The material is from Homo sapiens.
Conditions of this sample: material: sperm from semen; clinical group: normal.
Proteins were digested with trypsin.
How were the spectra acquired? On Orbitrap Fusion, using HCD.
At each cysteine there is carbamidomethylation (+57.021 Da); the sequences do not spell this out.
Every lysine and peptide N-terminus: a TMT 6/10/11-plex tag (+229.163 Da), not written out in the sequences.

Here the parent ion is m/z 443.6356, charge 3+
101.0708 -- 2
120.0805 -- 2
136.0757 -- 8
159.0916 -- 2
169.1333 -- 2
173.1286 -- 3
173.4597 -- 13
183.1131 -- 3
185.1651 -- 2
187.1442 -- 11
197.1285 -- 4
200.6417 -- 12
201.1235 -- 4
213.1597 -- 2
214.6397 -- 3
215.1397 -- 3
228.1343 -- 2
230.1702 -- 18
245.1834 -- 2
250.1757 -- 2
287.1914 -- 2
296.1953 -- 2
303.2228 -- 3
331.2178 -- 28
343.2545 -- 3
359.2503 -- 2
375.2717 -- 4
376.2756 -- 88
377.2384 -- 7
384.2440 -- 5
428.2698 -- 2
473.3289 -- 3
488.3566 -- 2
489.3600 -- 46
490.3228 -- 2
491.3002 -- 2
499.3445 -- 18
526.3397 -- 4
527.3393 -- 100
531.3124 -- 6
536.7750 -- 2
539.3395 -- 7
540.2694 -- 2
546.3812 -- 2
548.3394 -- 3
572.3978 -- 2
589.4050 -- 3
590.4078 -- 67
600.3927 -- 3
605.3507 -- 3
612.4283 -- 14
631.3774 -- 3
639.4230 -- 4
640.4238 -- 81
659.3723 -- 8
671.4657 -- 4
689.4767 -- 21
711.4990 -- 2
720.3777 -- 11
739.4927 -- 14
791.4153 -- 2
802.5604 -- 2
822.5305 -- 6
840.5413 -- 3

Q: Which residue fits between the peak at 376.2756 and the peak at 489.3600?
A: The spacing of 113.0844 matches leucine or isoleucine (L/I), whose residue mass is 113.0841.

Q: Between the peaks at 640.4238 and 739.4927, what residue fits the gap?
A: It works out to 99.0689, which fits valine (V) (residue mass 99.0684).

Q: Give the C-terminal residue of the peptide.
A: Lysine, i.e. K.

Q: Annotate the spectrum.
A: 169.13 is int(PV-CO), 173.13 is int(VT-CO), 183.11 is int(VT-H2O), 185.17 is int(VI-CO), 187.14 is int(TL-CO), 197.13 is int(PV), 201.12 is int(VT), 213.16 is int(VI), 215.14 is int(TL), 230.17 is cleaved tag, 245.18 is y2²⁺, 287.19 is y3-NH3²⁺, 303.22 is a1, 331.22 is b1, 359.25 is y1-NH3, 376.28 is y1, 428.27 is b2, 489.36 is y2, 499.34 is a3, 527.34 is b3, 572.40 is y3-H2O, 590.41 is y3, 612.43 is a4, 640.42 is b4, 671.47 is y4-H2O, 689.48 is y4, 711.50 is a5, 739.49 is b5, 802.56 is y5, 822.53 is b6-H2O, 840.54 is b6

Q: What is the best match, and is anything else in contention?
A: TPVIVTLK (0.99)

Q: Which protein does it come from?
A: Hypoxia up-regulated protein 1 (HYOU1, Q9Y4L1), residues 68 to 75.

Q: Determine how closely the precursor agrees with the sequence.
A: The computed m/z is 443.6354; the error is therefore +0.4 ppm.

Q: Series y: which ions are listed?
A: y1, y2, y3, y4 and y5.

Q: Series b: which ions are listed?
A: b1, b2, b3, b4, b5 and b6.